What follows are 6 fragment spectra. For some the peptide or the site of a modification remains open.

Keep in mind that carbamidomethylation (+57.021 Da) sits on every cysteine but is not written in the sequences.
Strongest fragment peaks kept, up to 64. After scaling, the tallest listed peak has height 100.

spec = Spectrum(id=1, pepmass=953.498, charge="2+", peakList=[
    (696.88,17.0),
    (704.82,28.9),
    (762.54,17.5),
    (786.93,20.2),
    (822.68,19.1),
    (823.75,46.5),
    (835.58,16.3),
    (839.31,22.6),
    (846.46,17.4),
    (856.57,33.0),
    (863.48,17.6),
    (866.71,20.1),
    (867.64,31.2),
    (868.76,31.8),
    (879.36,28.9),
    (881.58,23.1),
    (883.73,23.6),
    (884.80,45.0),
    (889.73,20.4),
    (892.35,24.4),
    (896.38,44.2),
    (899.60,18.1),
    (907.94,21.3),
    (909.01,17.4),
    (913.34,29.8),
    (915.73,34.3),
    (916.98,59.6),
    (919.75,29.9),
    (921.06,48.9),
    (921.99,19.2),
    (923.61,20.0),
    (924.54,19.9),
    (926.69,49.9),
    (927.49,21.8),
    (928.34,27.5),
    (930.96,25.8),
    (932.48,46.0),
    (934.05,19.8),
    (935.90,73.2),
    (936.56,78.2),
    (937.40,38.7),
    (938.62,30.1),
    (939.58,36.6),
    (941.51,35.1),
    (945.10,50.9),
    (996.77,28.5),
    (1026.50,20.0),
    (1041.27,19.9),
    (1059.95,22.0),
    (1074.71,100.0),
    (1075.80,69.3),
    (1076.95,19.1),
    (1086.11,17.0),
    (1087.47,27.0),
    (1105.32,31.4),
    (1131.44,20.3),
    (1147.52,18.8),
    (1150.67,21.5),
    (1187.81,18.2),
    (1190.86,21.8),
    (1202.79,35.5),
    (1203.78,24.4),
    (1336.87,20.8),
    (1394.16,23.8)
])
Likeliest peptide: not identified
Measured neutral mass: 1904.981 Da

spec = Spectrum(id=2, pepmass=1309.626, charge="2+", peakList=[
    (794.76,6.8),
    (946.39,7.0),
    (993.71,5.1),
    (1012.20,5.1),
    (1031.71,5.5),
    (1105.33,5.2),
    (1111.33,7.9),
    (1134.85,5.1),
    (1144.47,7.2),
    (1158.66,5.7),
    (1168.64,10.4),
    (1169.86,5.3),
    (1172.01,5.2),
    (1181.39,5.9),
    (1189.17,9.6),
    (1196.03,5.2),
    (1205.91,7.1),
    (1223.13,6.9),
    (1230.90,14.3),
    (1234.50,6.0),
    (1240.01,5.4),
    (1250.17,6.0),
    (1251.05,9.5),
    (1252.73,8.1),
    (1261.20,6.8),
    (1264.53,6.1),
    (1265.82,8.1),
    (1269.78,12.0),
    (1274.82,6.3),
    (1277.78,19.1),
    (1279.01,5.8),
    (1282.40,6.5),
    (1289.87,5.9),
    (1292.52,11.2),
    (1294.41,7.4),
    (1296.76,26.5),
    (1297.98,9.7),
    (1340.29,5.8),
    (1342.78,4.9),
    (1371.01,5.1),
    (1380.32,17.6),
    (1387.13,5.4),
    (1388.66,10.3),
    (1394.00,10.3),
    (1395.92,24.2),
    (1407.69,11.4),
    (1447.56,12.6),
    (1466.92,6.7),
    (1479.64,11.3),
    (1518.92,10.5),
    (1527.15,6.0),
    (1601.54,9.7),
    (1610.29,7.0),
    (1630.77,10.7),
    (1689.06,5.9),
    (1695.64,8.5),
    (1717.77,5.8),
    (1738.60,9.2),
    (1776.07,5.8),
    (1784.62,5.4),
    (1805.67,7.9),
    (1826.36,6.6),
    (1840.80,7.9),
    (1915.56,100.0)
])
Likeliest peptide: DILMDAESGGYAVGAFNIYNLEGAK - 80%
Measured neutral mass: 2617.237 Da
What each peak is:
ion	m/z
y10	1168.64
y12	1296.76
y13	1395.92
y14	1466.92

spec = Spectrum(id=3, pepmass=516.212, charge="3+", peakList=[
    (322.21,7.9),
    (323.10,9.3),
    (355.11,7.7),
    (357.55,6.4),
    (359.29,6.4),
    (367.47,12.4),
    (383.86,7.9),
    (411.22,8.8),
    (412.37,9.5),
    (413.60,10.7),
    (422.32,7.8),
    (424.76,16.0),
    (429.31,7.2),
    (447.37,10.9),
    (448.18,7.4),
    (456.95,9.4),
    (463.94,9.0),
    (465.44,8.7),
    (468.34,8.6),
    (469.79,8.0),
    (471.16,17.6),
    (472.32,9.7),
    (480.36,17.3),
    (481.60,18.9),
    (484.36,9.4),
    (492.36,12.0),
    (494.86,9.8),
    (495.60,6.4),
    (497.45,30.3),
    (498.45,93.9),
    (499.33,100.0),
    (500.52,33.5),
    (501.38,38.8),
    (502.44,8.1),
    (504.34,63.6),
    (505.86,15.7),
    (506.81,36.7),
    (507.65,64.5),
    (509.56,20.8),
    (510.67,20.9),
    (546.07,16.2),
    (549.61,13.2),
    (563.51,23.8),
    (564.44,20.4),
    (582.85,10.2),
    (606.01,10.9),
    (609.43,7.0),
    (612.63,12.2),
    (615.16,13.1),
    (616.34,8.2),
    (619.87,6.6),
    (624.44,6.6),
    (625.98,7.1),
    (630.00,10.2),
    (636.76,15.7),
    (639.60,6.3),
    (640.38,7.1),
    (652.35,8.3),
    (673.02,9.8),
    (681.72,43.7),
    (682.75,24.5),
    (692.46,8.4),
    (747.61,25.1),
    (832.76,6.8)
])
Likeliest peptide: unidentified
Measured neutral mass: 1545.614 Da

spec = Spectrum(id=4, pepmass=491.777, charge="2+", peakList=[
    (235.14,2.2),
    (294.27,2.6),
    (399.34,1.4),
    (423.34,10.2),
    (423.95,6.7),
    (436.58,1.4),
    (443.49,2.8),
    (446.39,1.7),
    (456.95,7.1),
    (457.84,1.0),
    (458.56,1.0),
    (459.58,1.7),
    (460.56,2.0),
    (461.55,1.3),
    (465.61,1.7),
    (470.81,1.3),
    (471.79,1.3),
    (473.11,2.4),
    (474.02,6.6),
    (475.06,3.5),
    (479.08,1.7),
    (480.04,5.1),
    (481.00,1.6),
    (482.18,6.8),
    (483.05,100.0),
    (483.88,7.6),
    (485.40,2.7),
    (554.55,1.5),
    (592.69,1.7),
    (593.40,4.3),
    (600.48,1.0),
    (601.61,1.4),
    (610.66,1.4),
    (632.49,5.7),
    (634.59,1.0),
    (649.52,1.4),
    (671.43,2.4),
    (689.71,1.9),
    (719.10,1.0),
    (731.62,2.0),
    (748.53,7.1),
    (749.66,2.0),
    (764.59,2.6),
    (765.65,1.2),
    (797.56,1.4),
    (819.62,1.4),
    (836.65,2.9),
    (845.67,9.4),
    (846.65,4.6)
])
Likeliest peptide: HPNIVQFK - 55%
Measured neutral mass: 981.539 Da
What each peak is:
ion	m/z
b2	235.14
y2	294.27
y7^2	423.34
precursor-H2O^2	483.05
b6-H2O	671.43
y6	748.53
y6 iso1	749.66
b7	836.65
y7	845.67
y7 iso1	846.65

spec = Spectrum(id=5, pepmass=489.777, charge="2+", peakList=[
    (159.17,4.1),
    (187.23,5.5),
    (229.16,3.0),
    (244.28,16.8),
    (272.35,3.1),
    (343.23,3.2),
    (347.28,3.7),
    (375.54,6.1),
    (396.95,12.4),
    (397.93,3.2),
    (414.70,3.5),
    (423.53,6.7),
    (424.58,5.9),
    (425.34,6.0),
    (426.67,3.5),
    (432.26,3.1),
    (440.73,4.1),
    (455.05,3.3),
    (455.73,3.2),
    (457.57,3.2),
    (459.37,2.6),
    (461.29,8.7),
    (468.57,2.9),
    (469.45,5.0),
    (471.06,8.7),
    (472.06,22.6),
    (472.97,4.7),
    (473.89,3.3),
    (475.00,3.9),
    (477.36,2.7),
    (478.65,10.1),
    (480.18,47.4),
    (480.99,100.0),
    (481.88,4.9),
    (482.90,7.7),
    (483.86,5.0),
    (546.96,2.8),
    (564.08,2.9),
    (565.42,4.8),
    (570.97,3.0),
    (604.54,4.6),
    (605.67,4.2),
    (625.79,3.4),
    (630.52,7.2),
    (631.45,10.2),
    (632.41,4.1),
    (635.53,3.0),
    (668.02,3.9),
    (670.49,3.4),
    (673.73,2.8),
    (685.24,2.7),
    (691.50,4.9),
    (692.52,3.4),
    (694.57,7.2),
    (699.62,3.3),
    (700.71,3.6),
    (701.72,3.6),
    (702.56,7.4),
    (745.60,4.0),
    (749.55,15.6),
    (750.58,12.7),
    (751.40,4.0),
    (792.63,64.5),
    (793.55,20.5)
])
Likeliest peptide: unknown
Measured neutral mass: 977.539 Da

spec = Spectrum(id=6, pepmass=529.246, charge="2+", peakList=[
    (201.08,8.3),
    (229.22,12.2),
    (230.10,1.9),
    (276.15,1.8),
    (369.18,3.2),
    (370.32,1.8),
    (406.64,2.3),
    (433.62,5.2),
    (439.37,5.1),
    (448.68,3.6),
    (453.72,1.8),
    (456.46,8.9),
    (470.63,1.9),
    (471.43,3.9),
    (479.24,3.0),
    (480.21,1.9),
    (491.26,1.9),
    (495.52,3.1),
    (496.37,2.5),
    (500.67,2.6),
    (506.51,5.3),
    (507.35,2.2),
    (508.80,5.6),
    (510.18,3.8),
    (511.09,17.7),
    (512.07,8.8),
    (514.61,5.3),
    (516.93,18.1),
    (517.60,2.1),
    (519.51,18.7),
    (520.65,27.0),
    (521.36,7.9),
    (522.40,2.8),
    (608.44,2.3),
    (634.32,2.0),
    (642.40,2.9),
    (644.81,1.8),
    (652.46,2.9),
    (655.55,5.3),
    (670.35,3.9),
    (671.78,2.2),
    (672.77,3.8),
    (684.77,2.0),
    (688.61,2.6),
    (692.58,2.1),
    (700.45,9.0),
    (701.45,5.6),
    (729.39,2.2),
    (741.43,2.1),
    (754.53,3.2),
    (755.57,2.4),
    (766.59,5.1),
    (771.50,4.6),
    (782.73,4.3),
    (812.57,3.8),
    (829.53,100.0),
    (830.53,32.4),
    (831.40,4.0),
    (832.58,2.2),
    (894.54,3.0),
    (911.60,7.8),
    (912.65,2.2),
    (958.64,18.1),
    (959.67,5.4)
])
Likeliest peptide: VEENFYEK - 80%
Measured neutral mass: 1056.477 Da
What each peak is:
ion	m/z
b2	229.22
y3	439.37
precursor-H2O^2	520.65
y5	700.45
y6-NH3	812.57
y6	829.53
y6 iso1	830.53
b7-NH3	894.54
b7	911.60
b7 iso1	912.65
y7	958.64
y7 iso1	959.67

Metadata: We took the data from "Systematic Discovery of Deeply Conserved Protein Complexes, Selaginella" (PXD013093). Sample species: Selaginella moellendorffii. Enzyme used for proteolysis: trypsin. Source instrument: Orbitrap Fusion Lumos. Low-resolution MS/MS; allow 0.5 m/z on fragment masses.